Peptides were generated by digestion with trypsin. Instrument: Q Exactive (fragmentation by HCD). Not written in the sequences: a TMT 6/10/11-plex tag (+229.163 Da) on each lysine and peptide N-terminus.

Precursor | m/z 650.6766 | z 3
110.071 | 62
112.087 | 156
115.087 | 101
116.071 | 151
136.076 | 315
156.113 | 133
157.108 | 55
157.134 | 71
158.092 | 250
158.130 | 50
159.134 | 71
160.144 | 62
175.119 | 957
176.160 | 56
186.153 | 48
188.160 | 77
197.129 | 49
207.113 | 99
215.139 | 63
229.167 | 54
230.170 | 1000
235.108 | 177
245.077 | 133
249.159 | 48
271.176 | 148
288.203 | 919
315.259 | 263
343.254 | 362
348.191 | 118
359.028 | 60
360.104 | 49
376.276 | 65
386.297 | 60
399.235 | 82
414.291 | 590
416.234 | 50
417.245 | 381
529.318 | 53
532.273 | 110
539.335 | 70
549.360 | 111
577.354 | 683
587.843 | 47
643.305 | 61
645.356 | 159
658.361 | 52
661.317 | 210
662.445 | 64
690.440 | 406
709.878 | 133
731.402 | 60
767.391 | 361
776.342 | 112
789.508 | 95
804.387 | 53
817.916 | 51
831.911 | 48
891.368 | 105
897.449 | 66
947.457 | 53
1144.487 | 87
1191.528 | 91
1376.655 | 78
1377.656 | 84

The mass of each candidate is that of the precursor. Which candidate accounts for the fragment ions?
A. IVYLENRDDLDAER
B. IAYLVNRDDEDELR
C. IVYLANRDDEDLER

Answer: B

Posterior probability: 0.99
What each peak is: imm. R-NH3 = 112.087, imm. Y = 136.076, y1-H2O = 157.108, y1-NH3 = 158.092, y1 = 175.119, int. AY-CO = 207.113, whole tag = 230.170, int. AY = 235.108, int. DE = 245.077, y2-NH3 = 271.176, y2 = 288.203, a1 = 315.259, b1 = 343.254, int. AYL = 348.191, int. DDE = 360.104, a2 = 386.297, y3-H2O = 399.235, b2 = 414.291, y3 = 417.245, y4 = 532.273, a3 = 549.360, b3 = 577.354, b8++ = 587.843, y5-H2O = 643.305, b9++ = 645.356, y5 = 661.317, a4 = 662.445, b4 = 690.440, b10++ = 709.878, b11++ = 767.391, y6 = 776.342, b5 = 789.508, y13++ = 804.387, b12++ = 831.911, y7 = 891.368, y9-NH3 = 1144.487